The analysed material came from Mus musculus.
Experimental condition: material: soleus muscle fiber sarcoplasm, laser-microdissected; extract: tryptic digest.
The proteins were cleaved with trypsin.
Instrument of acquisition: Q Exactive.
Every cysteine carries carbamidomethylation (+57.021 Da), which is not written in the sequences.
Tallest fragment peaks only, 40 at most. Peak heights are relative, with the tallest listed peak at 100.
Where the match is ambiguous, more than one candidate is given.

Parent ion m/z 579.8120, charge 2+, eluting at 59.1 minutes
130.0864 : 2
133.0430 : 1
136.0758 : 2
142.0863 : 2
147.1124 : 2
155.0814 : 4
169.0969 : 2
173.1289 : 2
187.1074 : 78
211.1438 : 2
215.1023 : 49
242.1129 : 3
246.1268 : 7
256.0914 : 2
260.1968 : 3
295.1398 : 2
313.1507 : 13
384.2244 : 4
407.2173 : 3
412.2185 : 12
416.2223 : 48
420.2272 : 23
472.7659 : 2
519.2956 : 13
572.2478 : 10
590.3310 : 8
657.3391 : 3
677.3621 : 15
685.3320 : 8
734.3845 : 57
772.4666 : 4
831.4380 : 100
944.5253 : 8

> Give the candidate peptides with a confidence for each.
DVLPGSAVCLK - very strong, 99%

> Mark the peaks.
130.0864 is y1-NH3+; 133.0430 is immonium C(cam); 147.1124 is y1+; 155.0814 is int(PG); 187.1074 is a2+; 211.1438 is int(LP); 215.1023 is b2+; 242.1129 is int(PGS); 260.1968 is y2+; 313.1507 is int(PGSA); 407.2173 is y8-H2O++; 412.2185 is int(PGSAV); 416.2223 is y8++; 420.2272 is y3+; 472.7659 is y9++; 519.2956 is y4+; 572.2478 is int(PGSAVC); 590.3310 is y5+; 677.3621 is y6+; 734.3845 is y7+; 831.4380 is y8+; 944.5253 is y9+

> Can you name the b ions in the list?
b2.

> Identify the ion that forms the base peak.
The peak at m/z 831.4380 is y8+: the last 8 residues (PGSAVCLK), charge 1+.

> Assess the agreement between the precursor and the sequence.
The expected m/z is 579.8130, making the error -1.7 ppm.

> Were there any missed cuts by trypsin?
Zero missed sites.